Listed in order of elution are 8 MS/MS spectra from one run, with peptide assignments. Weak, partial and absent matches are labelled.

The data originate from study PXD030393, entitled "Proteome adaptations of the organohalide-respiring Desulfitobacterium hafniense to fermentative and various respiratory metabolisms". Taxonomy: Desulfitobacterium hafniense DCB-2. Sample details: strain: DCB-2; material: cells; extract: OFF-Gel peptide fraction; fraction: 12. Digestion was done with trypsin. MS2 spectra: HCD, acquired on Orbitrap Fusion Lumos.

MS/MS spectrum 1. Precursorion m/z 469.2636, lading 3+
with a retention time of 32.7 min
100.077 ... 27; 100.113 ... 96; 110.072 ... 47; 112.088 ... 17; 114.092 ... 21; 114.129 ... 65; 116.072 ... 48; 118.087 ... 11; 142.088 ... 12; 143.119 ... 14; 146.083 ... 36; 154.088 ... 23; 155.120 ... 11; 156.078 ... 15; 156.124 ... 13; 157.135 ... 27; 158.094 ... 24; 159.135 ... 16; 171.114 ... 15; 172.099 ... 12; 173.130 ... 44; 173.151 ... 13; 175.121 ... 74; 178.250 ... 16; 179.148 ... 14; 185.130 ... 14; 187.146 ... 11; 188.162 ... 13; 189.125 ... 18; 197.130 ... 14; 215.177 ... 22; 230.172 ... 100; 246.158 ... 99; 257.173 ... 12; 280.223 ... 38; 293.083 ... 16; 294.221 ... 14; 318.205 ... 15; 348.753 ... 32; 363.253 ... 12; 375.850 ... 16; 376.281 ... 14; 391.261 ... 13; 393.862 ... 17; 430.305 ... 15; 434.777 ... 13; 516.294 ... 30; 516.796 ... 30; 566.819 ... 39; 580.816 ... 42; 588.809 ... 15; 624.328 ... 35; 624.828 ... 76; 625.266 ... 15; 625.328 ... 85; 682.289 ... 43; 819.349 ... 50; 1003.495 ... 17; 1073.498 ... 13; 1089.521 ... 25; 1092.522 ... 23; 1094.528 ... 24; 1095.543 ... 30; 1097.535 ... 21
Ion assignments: 110.072 (imm(H)); 112.088 (imm(R-17)); 158.094 (y1-17); 175.121 (y1); 230.172 (whole tag); 246.158 (y2); 294.221 (b1^2); 391.261 (b3^2); 434.777 (b4^2); 516.294 (b5^2); 516.796 (b5^2+i); 580.816 (b6^2); 625.266 (y5); 682.289 (y6); 819.349 (y7)
Match: [TMT6plex]-K[TMT6plex]HGSM[Dioxidation]EAR
P(correct): 90%
Could also be: none
Molecular formula: C52[13C]8H102N16[15N]2O18S
Bonds covered: 7 of 7
Protein's organism: Desulfitobacterium hafniense
Order not shown by the fragments: none

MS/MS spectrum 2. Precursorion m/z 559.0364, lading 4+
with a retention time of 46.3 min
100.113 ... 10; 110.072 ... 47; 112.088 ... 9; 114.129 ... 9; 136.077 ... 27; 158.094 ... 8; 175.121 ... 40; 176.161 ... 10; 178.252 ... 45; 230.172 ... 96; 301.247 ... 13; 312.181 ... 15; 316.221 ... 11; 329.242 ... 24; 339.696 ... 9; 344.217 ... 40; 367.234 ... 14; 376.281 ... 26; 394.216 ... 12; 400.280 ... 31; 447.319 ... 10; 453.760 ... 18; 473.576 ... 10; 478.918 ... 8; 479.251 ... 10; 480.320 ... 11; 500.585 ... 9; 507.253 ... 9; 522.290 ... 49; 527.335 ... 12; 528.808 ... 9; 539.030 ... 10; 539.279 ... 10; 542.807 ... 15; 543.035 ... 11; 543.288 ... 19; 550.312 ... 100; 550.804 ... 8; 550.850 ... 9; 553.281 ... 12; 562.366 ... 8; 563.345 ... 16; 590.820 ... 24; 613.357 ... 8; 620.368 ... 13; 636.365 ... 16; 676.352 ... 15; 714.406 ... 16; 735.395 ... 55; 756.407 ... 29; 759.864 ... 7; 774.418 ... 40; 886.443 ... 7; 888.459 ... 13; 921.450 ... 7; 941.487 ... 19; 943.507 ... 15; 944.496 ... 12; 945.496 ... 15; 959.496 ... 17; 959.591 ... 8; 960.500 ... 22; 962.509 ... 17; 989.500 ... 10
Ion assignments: 110.072 (imm(H)); 112.088 (imm(R-17)); 136.077 (imm(Y)); 230.172 (whole tag); 301.247 (a1); 329.242 (b1); 376.281 (y1); 394.216 (y7^3); 400.280 (b2); 453.760 (y5^2); 522.290 (y6^2); 543.035 (prec-64^4); 543.288 (prec-64^4+i); 563.345 (b3); 590.820 (y7^2); 620.368 (b4); 636.365 (y3); 676.352 (y9^2); 735.395 (b5); 921.450 (b7-18); 989.500 (b8-64)
Match: [TMT6plex]-VAYGDM[Oxidation]GNHHNRPM[Dioxidation]K[TMT6plex]
P(correct): 90%
Could also be: none
Molecular formula: C88[13C]8H151N27[15N]2O28S2
Bonds covered: 11 of 14
Protein's organism: Desulfitobacterium hafniense
Order not shown by the fragments: G7-N8, N11-R12, P13-M14

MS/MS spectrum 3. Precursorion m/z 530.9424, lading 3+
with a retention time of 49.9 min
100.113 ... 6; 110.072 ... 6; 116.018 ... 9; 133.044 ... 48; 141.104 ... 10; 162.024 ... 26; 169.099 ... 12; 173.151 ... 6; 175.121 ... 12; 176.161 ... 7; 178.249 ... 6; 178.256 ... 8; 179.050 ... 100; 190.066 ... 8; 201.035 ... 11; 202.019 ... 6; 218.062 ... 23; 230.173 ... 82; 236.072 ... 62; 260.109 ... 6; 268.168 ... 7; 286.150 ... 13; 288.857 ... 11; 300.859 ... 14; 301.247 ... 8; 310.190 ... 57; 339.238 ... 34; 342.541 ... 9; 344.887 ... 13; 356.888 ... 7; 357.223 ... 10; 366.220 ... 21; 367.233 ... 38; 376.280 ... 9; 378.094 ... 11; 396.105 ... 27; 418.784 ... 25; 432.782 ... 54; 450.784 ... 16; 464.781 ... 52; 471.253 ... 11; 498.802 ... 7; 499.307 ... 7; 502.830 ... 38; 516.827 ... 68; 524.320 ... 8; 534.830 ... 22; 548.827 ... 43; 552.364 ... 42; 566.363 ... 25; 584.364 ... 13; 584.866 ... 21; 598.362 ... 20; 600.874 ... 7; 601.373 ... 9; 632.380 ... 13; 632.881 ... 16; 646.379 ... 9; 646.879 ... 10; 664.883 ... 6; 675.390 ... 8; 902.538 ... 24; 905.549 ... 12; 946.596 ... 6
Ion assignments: 110.072 (imm(H)); 133.044 (imm(C(cam))); 179.050 (y1); 218.062 (y2-18); 230.173 (whole tag); 236.072 (y2); 268.168 (internal PAV); 286.150 (b3^2); 339.238 (a1); 367.233 (b1); 378.094 (y3-18); 396.105 (y3); 464.781 (b4^2); 548.827 (b6^2); 598.362 (b7^2)
Match: [TMT6plex]-HM[Oxidation]GK[TMT6plex]PAVC[Carbamidomethyl]GC[Carbamidomethyl]
P(correct): 99%
Could also be: none
Molecular formula: C60[13C]8H113N17[15N]2O18S3
Bonds covered: 7 of 9
Protein's organism: Desulfitobacterium hafniense
Order not shown by the fragments: M2-G3, P5-A6

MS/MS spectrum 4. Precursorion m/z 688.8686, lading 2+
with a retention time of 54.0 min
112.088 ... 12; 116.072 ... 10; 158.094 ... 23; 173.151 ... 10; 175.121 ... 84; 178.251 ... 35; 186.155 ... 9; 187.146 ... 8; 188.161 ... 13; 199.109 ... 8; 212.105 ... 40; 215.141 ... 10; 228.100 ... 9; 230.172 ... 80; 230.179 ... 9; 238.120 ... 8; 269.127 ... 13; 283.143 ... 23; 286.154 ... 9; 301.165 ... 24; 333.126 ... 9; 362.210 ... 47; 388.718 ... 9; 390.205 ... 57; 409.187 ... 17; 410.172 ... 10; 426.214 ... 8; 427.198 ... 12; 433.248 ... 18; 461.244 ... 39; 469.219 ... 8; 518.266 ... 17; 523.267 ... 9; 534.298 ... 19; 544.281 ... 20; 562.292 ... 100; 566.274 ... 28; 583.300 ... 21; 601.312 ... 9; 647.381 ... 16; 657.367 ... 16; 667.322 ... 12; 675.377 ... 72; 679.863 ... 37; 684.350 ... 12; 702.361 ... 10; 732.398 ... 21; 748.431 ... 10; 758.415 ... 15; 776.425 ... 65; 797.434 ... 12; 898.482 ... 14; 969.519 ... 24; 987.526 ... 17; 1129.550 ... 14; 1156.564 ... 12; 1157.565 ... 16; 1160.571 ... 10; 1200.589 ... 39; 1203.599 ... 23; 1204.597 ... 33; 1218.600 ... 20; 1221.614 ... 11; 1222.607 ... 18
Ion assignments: 112.088 (imm(R-17)); 158.094 (y1-17); 175.121 (y1); 187.146 (internal TI-28); 215.141 (internal TI); 228.100 (internal P[Oxidation]N); 230.172 (whole tag); 286.154 (y2-17); 362.210 (a1); 390.205 (b1); 427.198 (internal P[Oxidation]NAQ); 433.248 (a2); 461.244 (b2); 534.298 (a3); 544.281 (b3-18); 562.292 (b3); 601.312 (y5); 647.381 (a4); 657.367 (b4-18); 675.377 (b4); 679.863 (prec-18^2); 684.350 (y6-18); 702.361 (y6); 748.431 (a5); 758.415 (b5-18); 776.425 (b5); 797.434 (y7-18); 898.482 (y8-18); 969.519 (y9-18); 987.526 (y9)
Match: [TMT6plex]-C[Carbamidomethyl]ATITP[Oxidation]NAQR
P(correct): 75%
Could also be: none

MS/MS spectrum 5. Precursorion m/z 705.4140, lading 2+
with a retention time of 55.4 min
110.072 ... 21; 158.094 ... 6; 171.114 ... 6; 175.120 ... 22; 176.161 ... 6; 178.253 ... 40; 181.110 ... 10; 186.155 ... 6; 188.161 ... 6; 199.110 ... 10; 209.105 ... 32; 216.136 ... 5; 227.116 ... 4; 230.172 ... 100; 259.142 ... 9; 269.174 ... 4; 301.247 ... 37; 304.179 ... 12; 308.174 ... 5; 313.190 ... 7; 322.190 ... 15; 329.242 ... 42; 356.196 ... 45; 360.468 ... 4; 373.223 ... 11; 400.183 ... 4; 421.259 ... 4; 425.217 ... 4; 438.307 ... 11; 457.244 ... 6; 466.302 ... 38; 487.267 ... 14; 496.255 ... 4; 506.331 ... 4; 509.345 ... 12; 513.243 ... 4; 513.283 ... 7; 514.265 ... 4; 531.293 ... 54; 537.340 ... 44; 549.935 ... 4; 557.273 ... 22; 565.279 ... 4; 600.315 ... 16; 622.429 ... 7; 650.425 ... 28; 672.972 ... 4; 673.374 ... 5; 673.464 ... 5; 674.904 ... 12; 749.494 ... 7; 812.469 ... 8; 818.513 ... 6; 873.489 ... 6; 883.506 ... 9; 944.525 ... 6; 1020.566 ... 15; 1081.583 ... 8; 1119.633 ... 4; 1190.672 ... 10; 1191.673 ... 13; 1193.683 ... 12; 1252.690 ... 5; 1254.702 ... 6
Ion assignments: none made
Match: no peptide assigned

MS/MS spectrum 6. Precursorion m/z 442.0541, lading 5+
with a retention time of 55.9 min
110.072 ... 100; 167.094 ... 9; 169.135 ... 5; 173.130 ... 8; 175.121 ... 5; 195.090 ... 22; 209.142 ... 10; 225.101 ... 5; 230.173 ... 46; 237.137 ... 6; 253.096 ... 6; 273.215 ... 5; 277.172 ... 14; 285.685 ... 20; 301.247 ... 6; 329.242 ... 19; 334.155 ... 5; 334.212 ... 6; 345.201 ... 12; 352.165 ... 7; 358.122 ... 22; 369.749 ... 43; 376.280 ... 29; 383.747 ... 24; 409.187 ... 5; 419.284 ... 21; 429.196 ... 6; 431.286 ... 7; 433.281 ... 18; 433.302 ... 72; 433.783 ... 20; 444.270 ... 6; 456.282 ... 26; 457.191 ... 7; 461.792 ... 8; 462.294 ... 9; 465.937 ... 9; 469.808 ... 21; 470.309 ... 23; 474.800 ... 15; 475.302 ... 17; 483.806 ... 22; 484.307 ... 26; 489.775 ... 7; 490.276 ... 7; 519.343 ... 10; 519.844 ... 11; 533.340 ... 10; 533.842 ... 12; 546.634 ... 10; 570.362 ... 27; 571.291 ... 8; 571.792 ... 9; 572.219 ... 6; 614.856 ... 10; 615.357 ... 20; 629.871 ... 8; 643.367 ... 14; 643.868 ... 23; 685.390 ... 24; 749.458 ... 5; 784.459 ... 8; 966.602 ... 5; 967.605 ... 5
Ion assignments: 110.072 (imm(H)); 167.094 (internal GH-28); 195.090 (internal GH); 209.142 (internal HV-28); 225.101 (internal DH-28); 230.173 (whole tag); 237.137 (internal HV); 253.096 (internal DH); 277.172 (b3-17^2); 285.685 (b3^2); 334.212 (b4^2); 352.165 (internal HVD); 358.122 (internal M[Dioxidation]GH); 376.280 (y1); 383.747 (b5^2); 409.187 (internal GHVD); 433.281 (b6^2); 433.302 (y2); 456.282 (b2-17); 457.191 (internal VM[Dioxidation]GH); 474.800 (b7-18^2); 475.302 (b7-18^2+i); 483.806 (b7^2); 484.307 (b7^2+i); 489.775 (y7^2); 490.276 (y7^2+i); 533.340 (b8^2); 533.842 (b8^2+i); 570.362 (b3); 571.291 (y8^2); 571.792 (y8^2+i); 614.856 (b9^2); 643.367 (b10^2); 685.390 (y4); 749.458 (b5-17); 784.459 (y5); 966.602 (b7); 967.605 (b7+i)
Match: [TMT6plex]-SRPPVVTVM[Dioxidation]GHVDHGK[TMT6plex]
P(correct): 90%
Could also be: none
Molecular formula: C90[13C]8H162N26[15N]2O27S
Bonds covered: 12 of 15
Protein's organism: Desulfitobacterium hafniense
Order not shown by the fragments: S1-P3, D13-H14

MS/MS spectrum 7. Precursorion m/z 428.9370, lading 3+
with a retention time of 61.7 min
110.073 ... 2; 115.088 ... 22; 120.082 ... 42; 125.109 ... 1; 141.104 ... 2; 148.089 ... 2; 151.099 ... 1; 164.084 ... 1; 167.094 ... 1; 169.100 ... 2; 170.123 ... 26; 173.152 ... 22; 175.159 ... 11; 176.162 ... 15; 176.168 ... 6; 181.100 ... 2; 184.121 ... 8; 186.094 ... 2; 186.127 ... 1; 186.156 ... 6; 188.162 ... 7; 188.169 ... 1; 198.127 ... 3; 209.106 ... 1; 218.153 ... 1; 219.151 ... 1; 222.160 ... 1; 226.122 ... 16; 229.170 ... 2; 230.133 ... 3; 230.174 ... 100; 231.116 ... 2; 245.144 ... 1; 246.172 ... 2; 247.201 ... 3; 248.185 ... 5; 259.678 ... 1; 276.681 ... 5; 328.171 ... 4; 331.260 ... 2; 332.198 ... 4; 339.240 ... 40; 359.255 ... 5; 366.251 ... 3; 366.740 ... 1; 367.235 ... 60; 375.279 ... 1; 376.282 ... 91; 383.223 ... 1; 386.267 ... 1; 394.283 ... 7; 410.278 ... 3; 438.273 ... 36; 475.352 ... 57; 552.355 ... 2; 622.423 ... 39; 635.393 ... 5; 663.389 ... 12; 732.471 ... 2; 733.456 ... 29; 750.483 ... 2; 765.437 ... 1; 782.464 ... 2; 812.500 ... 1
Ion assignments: 110.073 (imm(H)); 120.082 (imm(F)); 141.104 (internal AP-28); 169.100 (internal AP); 184.121 (b1^2); 198.127 (internal PQ-28); 226.122 (internal PQ); 230.174 (whole tag); 332.198 (b4^2); 339.240 (a1); 359.255 (y1-17); 367.235 (b1); 376.282 (y1); 410.278 (a2); 438.273 (b2); 475.352 (y2); 622.423 (y3); 635.393 (a4); 663.389 (b4); 732.471 (y4-18); 733.456 (y4-17); 750.483 (y4)
Match: [TMT6plex]-HAPQFVK[TMT6plex]
P(correct): 99%
Could also be: none
Molecular formula: C55[13C]8H99N13[15N]2O13
Bonds covered: 6 of 6
Protein's organism: Desulfitobacterium hafniense
Order not shown by the fragments: none

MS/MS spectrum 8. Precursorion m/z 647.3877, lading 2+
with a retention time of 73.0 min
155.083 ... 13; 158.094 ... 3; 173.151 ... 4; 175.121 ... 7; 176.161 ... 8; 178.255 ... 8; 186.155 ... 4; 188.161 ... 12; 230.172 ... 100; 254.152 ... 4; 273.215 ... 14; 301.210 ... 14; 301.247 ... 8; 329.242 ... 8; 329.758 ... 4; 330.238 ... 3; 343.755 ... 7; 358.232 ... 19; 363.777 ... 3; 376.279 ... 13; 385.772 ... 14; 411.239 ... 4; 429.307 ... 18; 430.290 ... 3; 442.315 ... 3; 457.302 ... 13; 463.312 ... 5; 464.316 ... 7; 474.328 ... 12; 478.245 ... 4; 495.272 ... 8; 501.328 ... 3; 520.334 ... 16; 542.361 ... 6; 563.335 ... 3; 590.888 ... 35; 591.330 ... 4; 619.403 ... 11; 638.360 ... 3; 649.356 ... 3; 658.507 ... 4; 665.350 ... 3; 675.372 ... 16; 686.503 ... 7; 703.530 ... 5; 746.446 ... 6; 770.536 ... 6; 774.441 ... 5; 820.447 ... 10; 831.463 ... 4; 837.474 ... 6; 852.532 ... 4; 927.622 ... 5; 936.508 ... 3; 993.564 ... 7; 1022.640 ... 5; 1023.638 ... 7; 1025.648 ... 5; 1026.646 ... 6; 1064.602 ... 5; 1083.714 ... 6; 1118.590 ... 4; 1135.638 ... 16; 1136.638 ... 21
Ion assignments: 230.172 (whole tag); 273.215 (a1); 301.210 (b1); 330.238 (a2); 358.232 (b2); 376.279 (y1); 429.307 (a3); 457.302 (b3); 463.312 (y2); 520.334 (y3); 619.403 (y4); 675.372 (b4); 746.446 (a5); 774.441 (b5); 820.447 (y5-17); 831.463 (b6); 837.474 (y5); 993.564 (y7)
Match: [TMT6plex]-AGVW[Dioxidation]VGSK[TMT6plex]
P(correct): 90%
Could also be: none
Molecular formula: C53[13C]8H98N12[15N]2O16
Bonds covered: 7 of 7
Protein's organism: Desulfitobacterium hafniense
Order not shown by the fragments: none